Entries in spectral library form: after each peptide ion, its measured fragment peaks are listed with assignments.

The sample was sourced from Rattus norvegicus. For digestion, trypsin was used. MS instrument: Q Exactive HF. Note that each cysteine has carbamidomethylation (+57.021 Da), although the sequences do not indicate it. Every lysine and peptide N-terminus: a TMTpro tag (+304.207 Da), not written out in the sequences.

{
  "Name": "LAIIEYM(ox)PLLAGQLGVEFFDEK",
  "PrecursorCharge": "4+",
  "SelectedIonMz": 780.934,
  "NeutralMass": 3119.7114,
  "ms2": [[120.081, 16, "F immonium"], [136.076, 14, "Y immonium"], [159.092, 7], [175.119, 1], [183.149, 4], [186.087, 1], [211.144, 2], [230.170, 3], [243.134, 2], [300.118, 3], [305.214, 3, "tag ion"], [324.229, 2, "int PLL"], [348.257, 7], [366.267, 1], [388.288, 2], [418.299, 4, "b1"], [451.320, 23, "y1"], [461.304, 2], [478.789, 2], [479.291, 2], [489.337, 3, "b2"], [522.358, 2], [531.383, 3], [538.352, 5], [548.372, 2], [561.349, 2], [564.404, 3], [566.345, 2], [580.363, 7, "y2"], [590.335, 2], [602.420, 11, "b3"], [630.451, 6], [651.438, 2], [666.408, 3], [686.417, 2], [689.363, 10], [691.369, 7], [695.389, 12, "y3"], [703.431, 2], [715.504, 9, "b4"], [744.495, 4], [745.916, 2], [747.468, 2], [764.406, 6], [823.484, 2], [842.458, 6, "y4"], [844.546, 19, "b5"], [873.537, 8], [975.585, 2], [989.528, 4, "y5"], [1007.610, 8, "b6"], [1086.620, 4], [1103.626, 2], [1118.569, 3, "y6"], [1154.644, 16, "b7"], [1172.648, 10], [1190.661, 3], [1274.655, 2, "y8"], [1285.736, 3], [1303.746, 2], [1364.782, 2, "b9"], [1477.867, 2, "b10"], [1561.861, 100], [1669.983, 1, "b13-CH4SO"]]
}
How sure: 99%